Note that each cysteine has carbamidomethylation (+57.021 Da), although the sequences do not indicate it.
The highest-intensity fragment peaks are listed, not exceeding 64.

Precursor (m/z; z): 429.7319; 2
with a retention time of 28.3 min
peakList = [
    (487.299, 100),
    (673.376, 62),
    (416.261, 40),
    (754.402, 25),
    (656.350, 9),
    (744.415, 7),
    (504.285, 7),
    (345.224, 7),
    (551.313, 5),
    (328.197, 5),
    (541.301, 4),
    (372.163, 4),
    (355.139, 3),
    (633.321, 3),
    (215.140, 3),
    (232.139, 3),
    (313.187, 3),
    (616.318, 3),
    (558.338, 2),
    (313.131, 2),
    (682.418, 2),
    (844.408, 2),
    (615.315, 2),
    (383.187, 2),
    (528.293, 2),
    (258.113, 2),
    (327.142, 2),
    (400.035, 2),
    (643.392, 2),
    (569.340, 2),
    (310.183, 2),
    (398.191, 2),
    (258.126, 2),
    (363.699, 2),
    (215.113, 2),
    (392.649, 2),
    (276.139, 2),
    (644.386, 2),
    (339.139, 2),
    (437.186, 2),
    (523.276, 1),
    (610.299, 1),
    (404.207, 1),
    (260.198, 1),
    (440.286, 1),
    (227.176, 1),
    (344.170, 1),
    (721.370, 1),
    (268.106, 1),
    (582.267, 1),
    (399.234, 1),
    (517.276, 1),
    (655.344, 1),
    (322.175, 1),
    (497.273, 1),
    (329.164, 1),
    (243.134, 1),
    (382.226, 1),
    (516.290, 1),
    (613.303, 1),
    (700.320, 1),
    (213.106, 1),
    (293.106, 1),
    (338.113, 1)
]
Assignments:
* 232.139 = y2 +GR
* 345.224 = y3 +L
* 416.261 = y4 +A
* 487.299 = y5 +A
* 673.376 = y6 +W
* 744.415 = y7 +A
* 372.163 = b3 +NAW
* 215.113 = y2-17
* 328.197 = y3-17
* 399.234 = y4-17
* 656.350 = y6-17
* 355.139 = b3-17
* 610.299 = b6-17
* 344.170 = a3
* 313.187 = internal AALG
Best hit: NAWAALGR
Confidence in the match: 0.99
PTMs: none; Molecular formula: C38H59N13O10; Calculated monoisotopic mass: 857.4508 Da; Precursor mass error: -1.8 ppm; Protein match: NeuB-family N-acetylneuraminate synthase (CCNA_02961, A0A0H3CBW2); Species: Caulobacter vibrioides; Neutral mass: 857.449 Da; Residues the ladder does not order: G7-R8

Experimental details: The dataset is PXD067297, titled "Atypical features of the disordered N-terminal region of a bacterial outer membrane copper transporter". Sample: Caulobacter vibrioides NA1000. Sample details: strain: NA1000; medium: PYE. Digestion was done with trypsin. The instrument was timsTOF Pro.